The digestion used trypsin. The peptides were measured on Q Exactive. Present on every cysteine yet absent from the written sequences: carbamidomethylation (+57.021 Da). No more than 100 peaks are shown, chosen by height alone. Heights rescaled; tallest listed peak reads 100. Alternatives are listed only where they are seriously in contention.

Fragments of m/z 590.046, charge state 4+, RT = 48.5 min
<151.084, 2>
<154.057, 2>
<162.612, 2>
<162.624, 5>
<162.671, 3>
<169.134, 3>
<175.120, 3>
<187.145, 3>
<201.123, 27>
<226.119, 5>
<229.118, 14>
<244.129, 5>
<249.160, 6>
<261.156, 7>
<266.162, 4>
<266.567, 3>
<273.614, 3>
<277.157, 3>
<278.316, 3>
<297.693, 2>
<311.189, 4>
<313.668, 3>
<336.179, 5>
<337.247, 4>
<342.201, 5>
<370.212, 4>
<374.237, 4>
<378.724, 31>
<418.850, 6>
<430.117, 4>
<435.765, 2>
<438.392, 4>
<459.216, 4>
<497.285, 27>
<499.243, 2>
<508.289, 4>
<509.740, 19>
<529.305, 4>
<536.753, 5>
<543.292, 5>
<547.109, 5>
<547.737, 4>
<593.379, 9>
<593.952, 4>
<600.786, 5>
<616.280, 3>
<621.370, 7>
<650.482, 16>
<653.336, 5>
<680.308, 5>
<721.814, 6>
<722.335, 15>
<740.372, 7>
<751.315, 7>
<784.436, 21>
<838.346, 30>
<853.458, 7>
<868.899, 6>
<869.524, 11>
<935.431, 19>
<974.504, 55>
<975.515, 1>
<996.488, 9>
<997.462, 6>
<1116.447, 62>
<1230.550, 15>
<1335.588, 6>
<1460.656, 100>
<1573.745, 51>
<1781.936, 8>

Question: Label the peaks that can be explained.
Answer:
261.156 y2 +NK
374.237 y3 +I
935.431 y8
536.753 y9^2+ +H
1230.550 y11 +GT
680.308 y12^2+ +E
1460.656 y13 +T
1573.745 y14 +I
868.899 y15^2+ +Y
266.162 b2 +HK
508.289 b4 +LE
621.370 b5 +I
311.189 b5^2+
784.436 b6 +Y
244.129 y2-NH3
459.216 y8-H2O^2+
721.814 y13-H2O^2+
593.379 a5

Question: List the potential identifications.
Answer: HKLEIYITEGTHSTEEDINK
Chance of being right: 99%
Close rivals: none found

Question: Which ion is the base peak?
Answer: m/z 1460.656 is identified as y13, representing the last 13 residues (TEGTHSTEEDINK), charge 1+.